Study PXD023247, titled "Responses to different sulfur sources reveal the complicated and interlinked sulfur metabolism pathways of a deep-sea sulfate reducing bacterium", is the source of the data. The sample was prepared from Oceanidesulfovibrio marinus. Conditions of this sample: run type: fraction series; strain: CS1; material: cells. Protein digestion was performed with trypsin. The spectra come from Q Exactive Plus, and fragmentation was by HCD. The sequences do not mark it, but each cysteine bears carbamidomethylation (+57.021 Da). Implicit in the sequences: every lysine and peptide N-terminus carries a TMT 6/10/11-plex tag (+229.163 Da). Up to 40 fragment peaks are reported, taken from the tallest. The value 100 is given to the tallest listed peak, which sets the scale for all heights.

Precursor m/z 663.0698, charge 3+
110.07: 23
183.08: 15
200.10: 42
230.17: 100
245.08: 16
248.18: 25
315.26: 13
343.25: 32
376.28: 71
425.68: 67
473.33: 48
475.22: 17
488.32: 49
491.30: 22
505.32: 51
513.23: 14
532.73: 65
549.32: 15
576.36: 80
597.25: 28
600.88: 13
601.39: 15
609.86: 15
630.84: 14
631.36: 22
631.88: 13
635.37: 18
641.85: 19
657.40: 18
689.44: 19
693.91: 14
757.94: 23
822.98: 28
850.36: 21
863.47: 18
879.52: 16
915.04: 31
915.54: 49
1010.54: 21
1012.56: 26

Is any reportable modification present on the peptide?
The answer is no.

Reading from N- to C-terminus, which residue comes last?
K, lysine.

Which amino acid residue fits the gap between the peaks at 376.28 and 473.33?
The separation is 97.05, consistent with proline (P) at residue mass 97.05.

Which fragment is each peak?
230.17 (intact tag) | 315.26 (a1) | 343.25 (b1) | 376.28 (y1) | 473.33 (y2) | 488.32 (b4^2) | 600.88 (b7^2) | 601.39 (y3) | 657.40 (parent-NH3^3) | 693.91 (b9^2) | 757.94 (b10^2) | 822.98 (y11^2) | 1012.56 (y8)

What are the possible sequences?
  IFQKPGAGEQPK: 0.99

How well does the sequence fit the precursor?
Theory gives m/z 663.0696; the error is then +0.2 ppm.

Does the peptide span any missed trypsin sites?
No missed cleavages.

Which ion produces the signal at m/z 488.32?
At m/z 488.32: b4^2, corresponding to the first 4 residues (IFQK), charge 2+.

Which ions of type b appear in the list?
b1, b4, b7, b9 and b10.